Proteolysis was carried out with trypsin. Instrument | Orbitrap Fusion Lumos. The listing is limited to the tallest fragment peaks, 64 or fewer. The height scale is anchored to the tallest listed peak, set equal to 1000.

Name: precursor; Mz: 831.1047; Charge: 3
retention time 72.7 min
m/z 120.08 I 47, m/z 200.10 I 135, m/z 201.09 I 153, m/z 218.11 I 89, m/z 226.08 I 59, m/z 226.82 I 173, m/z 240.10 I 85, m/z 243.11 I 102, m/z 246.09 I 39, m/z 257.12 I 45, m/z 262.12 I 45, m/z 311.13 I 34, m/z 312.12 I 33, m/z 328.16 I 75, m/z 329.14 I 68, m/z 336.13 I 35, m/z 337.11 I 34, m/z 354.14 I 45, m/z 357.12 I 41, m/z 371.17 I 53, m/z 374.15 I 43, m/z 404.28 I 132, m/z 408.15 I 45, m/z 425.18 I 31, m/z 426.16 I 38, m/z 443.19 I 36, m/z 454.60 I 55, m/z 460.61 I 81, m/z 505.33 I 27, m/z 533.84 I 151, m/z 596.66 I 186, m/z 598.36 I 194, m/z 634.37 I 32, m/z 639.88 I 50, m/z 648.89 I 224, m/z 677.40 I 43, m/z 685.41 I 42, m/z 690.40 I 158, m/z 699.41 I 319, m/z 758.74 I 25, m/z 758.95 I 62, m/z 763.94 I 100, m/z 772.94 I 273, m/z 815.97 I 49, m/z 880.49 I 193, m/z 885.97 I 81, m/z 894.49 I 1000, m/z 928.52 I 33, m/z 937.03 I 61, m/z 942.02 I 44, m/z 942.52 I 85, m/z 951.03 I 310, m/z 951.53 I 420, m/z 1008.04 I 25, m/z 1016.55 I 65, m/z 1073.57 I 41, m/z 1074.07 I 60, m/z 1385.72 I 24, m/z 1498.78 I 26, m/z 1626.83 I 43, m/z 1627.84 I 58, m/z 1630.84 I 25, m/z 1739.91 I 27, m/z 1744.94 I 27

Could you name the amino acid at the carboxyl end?
A, alanine.

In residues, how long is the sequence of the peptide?
Length: 16 residues.

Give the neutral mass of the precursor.
First m/z − 1.00728, then × 3: 2490.292 Da.

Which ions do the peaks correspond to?
218.11 = y2 +QA; 404.28 = b1 +(+304.21)-V; 505.33 = b2 +T; 634.37 = b3 +E; 533.84 = b4++ +K(+304.21); 598.36 = b5++ +E; 648.89 = b6++ +T; 699.41 = b7++ +T; 772.94 = b8++ +F; 894.49 = b10++ +NE; 951.03 = b11++ +L; 1016.55 = b12++ +M; 1073.57 = b13++ +N; 200.10 = y2-H2O; 201.09 = y2-NH3; 328.16 = y3-H2O; 329.14 = y3-NH3; 443.19 = y4-NH3; 639.88 = b6-H2O++; 690.40 = b7-H2O++; 763.94 = b8-H2O++; 885.97 = b10-NH3++; 942.02 = b11-H2O++; 942.52 = b11-NH3++; 1008.04 = b12-NH3++; 243.11 = internal NQ; 246.09 = internal MN; 257.12 = internal QQ; 262.12 = internal FN; 371.17 = internal NQQ; 374.15 = internal MNQ; 120.08 = Imm-F; 951.53 = b11++ isotope; 1074.07 = b13++ isotope

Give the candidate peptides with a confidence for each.
(+304.21)-VTEK(+304.21)ETTFNELMNQQA, 99%

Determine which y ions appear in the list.
y2.

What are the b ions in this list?
b1, b2, b3, b4, b5, b6, b7, b8, b10, b11, b12 and b13.

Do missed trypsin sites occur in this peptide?
Missed sites: 1, after K4.